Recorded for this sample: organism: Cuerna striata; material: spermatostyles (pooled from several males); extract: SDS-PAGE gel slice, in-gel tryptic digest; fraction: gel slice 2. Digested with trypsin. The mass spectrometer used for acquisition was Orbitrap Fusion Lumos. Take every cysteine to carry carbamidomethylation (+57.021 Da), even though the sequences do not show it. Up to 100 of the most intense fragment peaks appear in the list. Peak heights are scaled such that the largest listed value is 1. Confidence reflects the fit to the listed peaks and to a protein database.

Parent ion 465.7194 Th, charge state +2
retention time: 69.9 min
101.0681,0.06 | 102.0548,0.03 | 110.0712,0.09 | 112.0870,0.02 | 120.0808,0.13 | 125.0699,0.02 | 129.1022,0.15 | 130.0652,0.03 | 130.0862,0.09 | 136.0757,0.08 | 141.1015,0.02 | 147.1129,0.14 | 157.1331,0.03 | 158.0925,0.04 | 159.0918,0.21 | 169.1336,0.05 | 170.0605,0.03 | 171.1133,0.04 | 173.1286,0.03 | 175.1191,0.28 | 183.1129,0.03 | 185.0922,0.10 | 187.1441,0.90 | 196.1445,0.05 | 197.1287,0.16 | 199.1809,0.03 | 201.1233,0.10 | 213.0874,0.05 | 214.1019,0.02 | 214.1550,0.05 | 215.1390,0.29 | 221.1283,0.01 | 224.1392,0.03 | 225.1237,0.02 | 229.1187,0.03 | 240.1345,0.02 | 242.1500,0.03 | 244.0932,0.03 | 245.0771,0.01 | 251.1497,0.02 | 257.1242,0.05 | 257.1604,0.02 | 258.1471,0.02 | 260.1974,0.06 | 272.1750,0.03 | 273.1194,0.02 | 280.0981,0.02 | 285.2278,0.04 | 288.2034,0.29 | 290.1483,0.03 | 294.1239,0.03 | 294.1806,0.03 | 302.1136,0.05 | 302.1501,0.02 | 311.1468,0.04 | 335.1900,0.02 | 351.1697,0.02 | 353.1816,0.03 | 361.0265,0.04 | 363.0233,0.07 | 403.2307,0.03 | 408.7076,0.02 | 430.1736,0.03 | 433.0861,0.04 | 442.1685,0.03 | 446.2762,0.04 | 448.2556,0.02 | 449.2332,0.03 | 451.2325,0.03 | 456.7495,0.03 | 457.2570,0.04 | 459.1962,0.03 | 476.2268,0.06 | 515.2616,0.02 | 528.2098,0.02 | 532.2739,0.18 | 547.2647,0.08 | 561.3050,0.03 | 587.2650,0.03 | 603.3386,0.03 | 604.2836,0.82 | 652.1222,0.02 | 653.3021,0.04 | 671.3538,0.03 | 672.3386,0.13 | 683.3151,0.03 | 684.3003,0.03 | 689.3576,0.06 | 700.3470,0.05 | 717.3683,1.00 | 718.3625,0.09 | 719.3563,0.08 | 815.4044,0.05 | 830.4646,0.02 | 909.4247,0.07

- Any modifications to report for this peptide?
  No, there is none to report.

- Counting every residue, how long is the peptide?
  Length: 7 residues.

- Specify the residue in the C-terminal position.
  Arginine (R)

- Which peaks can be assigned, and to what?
  y(1) at 175.1191, y(2) at 288.2034, y(3) at 403.2307, y(4) at 532.2739, y(6) at 815.4044, b(2) at 213.0874, b(4) at 528.2098, y(1)-17 at 158.0925, y(5)-18 at 700.3470, y(5)-17(2+) at 351.1697, a(2) at 185.0922, imm E at 102.0548, imm R-17 at 112.0870, imm W at 159.0918

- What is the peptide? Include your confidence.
  DPWEDLR [secure, 99%]

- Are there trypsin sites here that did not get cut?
  There are none.